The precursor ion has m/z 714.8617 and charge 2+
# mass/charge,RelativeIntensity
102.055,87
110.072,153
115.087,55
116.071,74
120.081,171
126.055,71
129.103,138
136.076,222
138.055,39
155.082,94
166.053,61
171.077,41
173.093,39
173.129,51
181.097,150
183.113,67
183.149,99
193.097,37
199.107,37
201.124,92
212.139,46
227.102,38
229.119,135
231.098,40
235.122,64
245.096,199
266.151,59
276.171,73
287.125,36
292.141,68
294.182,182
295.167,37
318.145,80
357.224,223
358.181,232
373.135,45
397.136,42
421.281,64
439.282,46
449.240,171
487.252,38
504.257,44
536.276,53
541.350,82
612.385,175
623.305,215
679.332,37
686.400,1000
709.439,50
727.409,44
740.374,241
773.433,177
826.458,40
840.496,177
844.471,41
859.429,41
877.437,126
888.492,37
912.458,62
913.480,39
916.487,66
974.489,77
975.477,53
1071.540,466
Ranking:
- M[+15.9949]PLPPHPGHPGYI	99%
Precursor error: +4.8 ppm
Share of listed intensity explained: 39%
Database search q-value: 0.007
Measured neutral mass: 1427.709 Da
Residues the ladder does not order: M1-P2, P7-H9, P10-G11, Y12-I13
Fragment matches: 110.072 (Imm-H), 136.076 (Imm-Y), 181.097 (b(2)-CH4SO), 245.096 (b(2)), 292.141 (internal HPG), 294.182 (b(3)-CH4SO), 295.167 (y(2)), 318.145 (internal PGY), 358.181 (b(3)), 449.240 (y(4)), 536.276 (y(10)^2), 623.305 (internal PPHPGH), 740.374 (y(7)), 877.437 (y(8)), 916.487 (b(9)-CH4SO), 974.489 (y(9)), 1071.540 (y(10))

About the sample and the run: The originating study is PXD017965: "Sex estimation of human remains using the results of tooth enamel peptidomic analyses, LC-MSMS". The sample was taken from Homo sapiens. The sample: material: tooth enamel (archaeological remains). Data were acquired on peptides that had not been treated with a protease. MS instrument: Q Exactive.